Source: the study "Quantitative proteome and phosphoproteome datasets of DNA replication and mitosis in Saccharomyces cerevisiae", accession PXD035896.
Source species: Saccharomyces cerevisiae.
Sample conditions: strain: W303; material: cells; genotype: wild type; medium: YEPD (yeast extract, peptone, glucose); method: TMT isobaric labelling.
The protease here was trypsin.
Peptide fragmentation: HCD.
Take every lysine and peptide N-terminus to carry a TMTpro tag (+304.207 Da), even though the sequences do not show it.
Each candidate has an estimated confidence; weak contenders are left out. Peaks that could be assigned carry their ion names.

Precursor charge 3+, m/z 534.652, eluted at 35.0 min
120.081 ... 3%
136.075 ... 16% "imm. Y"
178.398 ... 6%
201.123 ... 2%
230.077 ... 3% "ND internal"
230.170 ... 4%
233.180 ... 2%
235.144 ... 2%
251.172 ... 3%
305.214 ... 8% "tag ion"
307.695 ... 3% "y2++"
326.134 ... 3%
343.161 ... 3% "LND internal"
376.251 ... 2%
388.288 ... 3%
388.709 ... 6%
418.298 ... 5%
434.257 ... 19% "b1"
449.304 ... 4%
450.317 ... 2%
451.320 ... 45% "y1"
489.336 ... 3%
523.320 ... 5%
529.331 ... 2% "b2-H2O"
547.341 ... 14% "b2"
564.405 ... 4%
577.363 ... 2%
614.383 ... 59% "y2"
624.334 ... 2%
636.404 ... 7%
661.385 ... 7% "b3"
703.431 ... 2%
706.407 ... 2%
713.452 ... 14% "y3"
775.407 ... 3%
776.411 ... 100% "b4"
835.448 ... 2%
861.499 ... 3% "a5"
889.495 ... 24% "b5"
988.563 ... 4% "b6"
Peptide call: ELNDLVYK, secure, 99%
Modifications: only the fixed ones
Elemental formula: C61[13C]14H122N12[15N]4O21
Theoretical neutral mass: 1600.9322 Da
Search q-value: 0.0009
From protein: 60S ribosome subunit biogenesis protein NOP8 (NOP8, Q08287)
Species: Saccharomyces cerevisiae
Measured neutral mass: 1600.934 Da